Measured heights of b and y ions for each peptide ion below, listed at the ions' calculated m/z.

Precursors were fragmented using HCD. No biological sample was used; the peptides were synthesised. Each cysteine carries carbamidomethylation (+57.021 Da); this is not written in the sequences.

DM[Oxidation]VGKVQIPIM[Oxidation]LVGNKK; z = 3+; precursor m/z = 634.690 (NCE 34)
147.113 27 y1
263.070 100 b2
275.208 9 y2
362.138 21 b3
387.694 17 b7(2+)
389.251 8 y3
403.234 9 y7(2+)
419.159 5 b4
444.236 11 b8(2+)
446.272 53 y4
459.776 7 y8(2+)
492.763 25 b9(2+)
508.302 93 y9(2+)
545.341 47 y5
547.254 11 b5
622.823 6 b11(2+)
646.323 18 b6
658.425 62 y6
742.455 24 y13(2+)
770.966 17 y14(2+)
774.381 69 b7
805.460 78 y7
820.500 14 y15(2+)
887.466 68 b8
918.544 19 y8
1015.597 84 y9
1128.681 6 y10

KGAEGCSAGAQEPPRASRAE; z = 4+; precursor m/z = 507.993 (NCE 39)
148.060 2 y1
219.098 1 y2
257.161 3 b3
375.199 3 y3
386.203 7 b4
393.714 4 y7(2+)
442.241 77 y8(2+)
443.225 11 b5
462.231 2 y4
506.762 13 y9(2+)
533.268 3 y5
570.791 35 y10(2+)
603.255 9 b6
606.310 17 y11(2+)
634.821 100 y12(2+)
670.339 18 y13(2+)
690.288 16 b7
713.855 10 y14(2+)
761.325 2 b8
818.346 5 b9
883.474 1 y8

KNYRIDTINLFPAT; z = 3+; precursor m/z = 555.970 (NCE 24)
120.066 13 y1
191.103 2 y2
288.155 57 y3
435.224 2 y4
502.780 2 b8(2+)
559.801 21 b9(2+)
616.343 79 b10(2+)
689.878 100 b11(2+)
738.404 4 b12(2+)
773.922 12 b13(2+)
1118.595 2 b9
1231.679 3 b10

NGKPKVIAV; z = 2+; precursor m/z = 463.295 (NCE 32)
118.086 47 y1
172.072 10 b2
189.123 87 y2
300.167 16 b3
302.207 6 y3
313.715 4 y6(2+)
369.237 21 b7(2+)
377.763 4 y7(2+)
404.756 9 b8(2+)
406.274 5 y8(2+)
525.314 10 b5
529.371 5 y5
624.383 41 b6
626.424 100 y6
737.467 38 b7
754.519 7 y7
808.504 15 b8
811.540 5 y8